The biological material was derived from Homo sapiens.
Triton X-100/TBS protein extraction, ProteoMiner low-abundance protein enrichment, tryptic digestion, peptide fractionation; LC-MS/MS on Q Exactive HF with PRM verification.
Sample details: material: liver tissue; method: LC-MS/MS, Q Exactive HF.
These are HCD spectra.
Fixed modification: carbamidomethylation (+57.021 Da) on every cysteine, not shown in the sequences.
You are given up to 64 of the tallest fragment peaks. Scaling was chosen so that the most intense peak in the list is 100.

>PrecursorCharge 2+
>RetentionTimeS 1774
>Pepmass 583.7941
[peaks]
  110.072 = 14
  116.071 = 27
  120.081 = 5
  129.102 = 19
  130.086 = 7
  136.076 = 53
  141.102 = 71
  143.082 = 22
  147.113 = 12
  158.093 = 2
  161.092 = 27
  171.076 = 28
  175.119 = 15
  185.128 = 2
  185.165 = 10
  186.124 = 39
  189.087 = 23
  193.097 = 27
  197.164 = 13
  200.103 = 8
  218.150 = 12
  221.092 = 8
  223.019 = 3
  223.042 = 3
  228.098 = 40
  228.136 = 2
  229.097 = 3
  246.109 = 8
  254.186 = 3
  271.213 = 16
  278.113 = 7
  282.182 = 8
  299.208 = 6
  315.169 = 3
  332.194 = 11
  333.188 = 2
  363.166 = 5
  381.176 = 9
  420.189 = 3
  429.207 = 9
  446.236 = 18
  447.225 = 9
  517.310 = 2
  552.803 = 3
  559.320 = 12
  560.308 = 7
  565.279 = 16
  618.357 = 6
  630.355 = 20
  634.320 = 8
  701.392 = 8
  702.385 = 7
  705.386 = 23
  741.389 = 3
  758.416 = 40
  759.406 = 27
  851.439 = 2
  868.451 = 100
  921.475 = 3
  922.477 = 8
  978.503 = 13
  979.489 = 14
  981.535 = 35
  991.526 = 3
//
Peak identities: 129.10 y1-18, 130.09 y1-17, 136.08 immonium Y, 147.11 y1, 161.09 a2, 171.08 b2-18, 189.09 b2, 200.10 int(GAA), 218.15 y2, 228.10 b3-18, 246.11 b3, 278.11 int(GYG), 315.17 y3-17, 332.19 y3, 363.17 int(YGAA), 429.21 y4-17, 446.24 y4, 559.32 y5, 630.36 y6, 701.39 y7, 741.39 y8-17, 758.42 y8, 921.48 y9, 978.50 y10
Likeliest peptide: STGYGAAINNAK
Chance of being right: 0.99
Not ruled out: -
Chemical formula: C49H79N15O18
Share of listed intensity explained: 40%
Cleavages seen: 10 of 11
From protein: All-trans-retinol dehydrogenase [NAD(+)] ADH4 (ADH4, P08319)
Position in protein: 183-194
Species: Homo sapiens
Neutral mass: 1165.574 Da